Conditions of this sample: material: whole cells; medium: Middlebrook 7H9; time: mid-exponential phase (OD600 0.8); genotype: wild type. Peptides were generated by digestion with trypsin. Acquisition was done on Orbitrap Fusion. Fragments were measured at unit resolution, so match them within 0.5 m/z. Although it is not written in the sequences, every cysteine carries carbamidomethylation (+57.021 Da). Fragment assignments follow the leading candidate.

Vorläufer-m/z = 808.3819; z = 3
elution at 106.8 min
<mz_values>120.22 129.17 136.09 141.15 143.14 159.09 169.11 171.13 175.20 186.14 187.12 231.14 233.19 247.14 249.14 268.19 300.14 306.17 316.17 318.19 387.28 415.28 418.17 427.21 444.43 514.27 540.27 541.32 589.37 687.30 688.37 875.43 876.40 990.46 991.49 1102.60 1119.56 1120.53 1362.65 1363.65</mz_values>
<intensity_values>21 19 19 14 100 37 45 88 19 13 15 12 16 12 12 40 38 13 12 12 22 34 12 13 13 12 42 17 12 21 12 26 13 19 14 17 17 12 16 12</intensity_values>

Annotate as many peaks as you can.
175.20: y1
306.17: y2
540.27: y4
687.30: y5
875.43: y7
990.46: y8
1119.56: y9
1362.65: y11
171.13: b2
300.14: b3
143.14: a2
120.22: immonium F
159.09: immonium W
541.32: y4+i
876.40: y7+i
991.49: y8+i
1120.53: y9+i
1363.65: y11+i

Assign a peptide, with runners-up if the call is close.
GLEFPAVFVTGWEDGMFPHMR (prob. 99%)

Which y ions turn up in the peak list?
y1, y2, y4, y5, y7, y8, y9 and y11.

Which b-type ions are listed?
b2 and b3.

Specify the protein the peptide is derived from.
ATP-dependent DNA helicase (pcrA, A0R3N3), residues 607 to 627.